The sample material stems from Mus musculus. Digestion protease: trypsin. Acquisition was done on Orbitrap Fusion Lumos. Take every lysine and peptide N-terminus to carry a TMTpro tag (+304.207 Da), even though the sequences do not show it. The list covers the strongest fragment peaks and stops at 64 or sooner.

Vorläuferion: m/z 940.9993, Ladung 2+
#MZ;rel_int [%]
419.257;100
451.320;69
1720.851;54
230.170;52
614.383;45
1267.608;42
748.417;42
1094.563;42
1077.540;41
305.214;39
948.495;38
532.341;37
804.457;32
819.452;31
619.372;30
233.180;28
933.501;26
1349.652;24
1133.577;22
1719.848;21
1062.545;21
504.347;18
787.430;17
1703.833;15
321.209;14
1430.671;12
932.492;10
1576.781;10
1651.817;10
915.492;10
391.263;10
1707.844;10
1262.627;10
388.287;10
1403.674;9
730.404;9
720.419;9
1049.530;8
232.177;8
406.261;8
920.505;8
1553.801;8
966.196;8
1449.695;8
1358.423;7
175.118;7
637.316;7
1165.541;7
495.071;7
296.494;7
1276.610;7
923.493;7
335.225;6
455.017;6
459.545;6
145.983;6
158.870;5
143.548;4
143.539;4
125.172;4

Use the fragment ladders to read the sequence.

Precursor m/z 940.9993, charge 2+, neutral mass 1879.984 Da.

y series, C-terminal end first, starting from the mass of water plus a proton (19.018):
y1 451.320: +432.302 = K(+304.21)
y2 614.383: +163.063 = Y
y3 804.457: +190.074 = W(+3.99)
y4 933.501: +129.044 = E
y5 1062.545: +129.044 = E
y6 1133.577: +71.032 = A
y7 1262.627: +129.050 = E
y8 1349.652: +87.025 = S
From the last y ion to the whole peptide (MH+): 531.34 = a gap consistent with A + R, or L/I + N, or Q + V, after taking off the terminal +304.21

The b series is read from the N-terminus and starts from a proton (1.007):
b1 419.257: +418.250 = N with the terminal +304.21
b2 532.341: +113.084 = L/I
b3 619.372: +87.031 = S
b4 748.417: +129.045 = E
b5 819.452: +71.035 = A
b6 948.495: +129.043 = E
b7 1077.540: +129.045 = E
b8 1267.608: +190.068 = W(+3.99)
b9 1430.671: +163.063 = Y
Taking water and the last b ion from MH+ leaves 432.31 = K(+304.21)

Sequence matched: NISEAEEW(kyn)YK (theoretical mass 1879.981 Da). The steps do not tell L from I, so the letters chosen there are not shown by the ladders.

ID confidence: very likely
What each peak is:
451.320  y1
614.383  y2
804.457  y3
933.501  y4
1062.545  y5
1133.577  y6
1262.627  y7
1349.652  y8
419.257  b1
532.341  b2
619.372  b3
748.417  b4
819.452  b5
948.495  b6
1077.540  b7
1267.608  b8
1430.671  b9
787.430  y3-NH3
915.492  y4-H2O
730.404  b4-H2O
391.263  a1
504.347  a2
720.419  a4
920.505  a6
932.492  precursor-NH3^2
305.214  cleaved tag